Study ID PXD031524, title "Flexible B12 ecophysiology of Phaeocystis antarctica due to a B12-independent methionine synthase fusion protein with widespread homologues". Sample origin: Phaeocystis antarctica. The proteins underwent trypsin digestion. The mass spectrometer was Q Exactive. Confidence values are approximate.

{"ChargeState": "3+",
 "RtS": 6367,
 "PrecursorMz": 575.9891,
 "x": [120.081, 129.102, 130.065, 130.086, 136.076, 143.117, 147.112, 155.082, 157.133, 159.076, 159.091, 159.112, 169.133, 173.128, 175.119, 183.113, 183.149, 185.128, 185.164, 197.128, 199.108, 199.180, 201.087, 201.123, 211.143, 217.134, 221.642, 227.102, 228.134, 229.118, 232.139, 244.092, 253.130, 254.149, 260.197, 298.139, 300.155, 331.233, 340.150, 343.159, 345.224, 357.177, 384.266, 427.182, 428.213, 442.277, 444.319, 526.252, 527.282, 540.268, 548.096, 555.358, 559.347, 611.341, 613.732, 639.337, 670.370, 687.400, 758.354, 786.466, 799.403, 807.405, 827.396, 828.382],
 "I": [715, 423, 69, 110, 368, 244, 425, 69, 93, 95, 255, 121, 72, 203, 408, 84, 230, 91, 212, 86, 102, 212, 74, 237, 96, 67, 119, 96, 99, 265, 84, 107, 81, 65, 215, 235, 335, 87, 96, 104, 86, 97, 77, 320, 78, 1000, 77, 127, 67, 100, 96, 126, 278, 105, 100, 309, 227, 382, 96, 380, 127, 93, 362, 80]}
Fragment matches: 147.112 -> y_1; 129.102 -> y_1-18; 687.400 -> y_6; 786.466 -> y_7; 827.396 -> b_8; 300.155 -> int. AEV; 427.182 -> int. PEAE; 639.337 -> b_6; 559.347 -> y_5; 298.139 -> int. PEA; 183.149 -> a_2; 670.370 -> y_6-17; 260.197 -> y_2; 799.403 -> a_8; 526.252 -> int. PEAEV; 130.086 -> y_1-17; 611.341 -> a_6; 343.159 -> int. VQD; 540.268 -> b_5; 357.177 -> int. QDL; 211.143 -> b_2; 331.233 -> y_3; 428.213 -> int. QDLA; 444.319 -> y_4
Proposed peptides:
1) LPEAEVMGIVQDLAIK, near certain
Mass error: +4.2 ppm; Share of listed intensity explained: 44%; Protein match: NAD(P)-binding domain-containing protein (PANT1444_LOCUS4143, A0A7S0E5F8); Organism: Phaeocystis antarctica; Neutral mass: 1724.945 Da; Order not fixed by the main ion series: L1-P2, E3-E5, M7-G8